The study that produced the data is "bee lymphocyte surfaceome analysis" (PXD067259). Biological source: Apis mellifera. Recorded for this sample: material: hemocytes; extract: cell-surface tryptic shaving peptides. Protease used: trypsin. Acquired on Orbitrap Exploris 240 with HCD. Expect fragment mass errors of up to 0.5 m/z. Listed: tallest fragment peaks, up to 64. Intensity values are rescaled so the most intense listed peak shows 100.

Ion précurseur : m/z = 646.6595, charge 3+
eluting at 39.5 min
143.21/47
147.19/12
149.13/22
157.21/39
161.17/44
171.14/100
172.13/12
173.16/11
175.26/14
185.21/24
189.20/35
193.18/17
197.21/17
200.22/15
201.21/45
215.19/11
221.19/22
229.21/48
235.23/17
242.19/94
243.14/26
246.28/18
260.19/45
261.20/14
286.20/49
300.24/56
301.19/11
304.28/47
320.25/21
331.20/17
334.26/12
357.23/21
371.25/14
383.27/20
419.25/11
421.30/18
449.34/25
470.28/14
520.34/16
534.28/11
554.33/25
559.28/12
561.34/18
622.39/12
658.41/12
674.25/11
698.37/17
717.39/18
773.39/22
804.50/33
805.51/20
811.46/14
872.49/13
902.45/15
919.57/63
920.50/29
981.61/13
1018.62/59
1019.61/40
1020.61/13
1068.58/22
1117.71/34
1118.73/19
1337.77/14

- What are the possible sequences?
  STAIDLGYVVDSYGNHVK
Assignment confidence: 99%

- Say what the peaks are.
  147.19: y1, 161.17: a2, 171.14: b2-H2O, 189.20: b2, 229.21: y2-NH3, 242.19: b3-H2O, 246.28: y2, 260.19: b3, 383.27: y3, 470.28: b5-H2O, 554.33: y5, 658.41: b7, 717.39: y6, 804.50: y7, 805.51: y7 13C, 902.45: y8-NH3 or b9-H2O, 919.57: y8, 1018.62: y9, 1117.71: y10, 1118.73: y10 13C, 1337.77: y12

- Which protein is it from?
  Hexamerin 70b (Hex70b, Q6J4Q1), residues 334 to 351.

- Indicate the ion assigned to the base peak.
  m/z: 171.14 | Ion: b2-H2O | Description: the first 2 residues (ST), charge 1+ after loss of water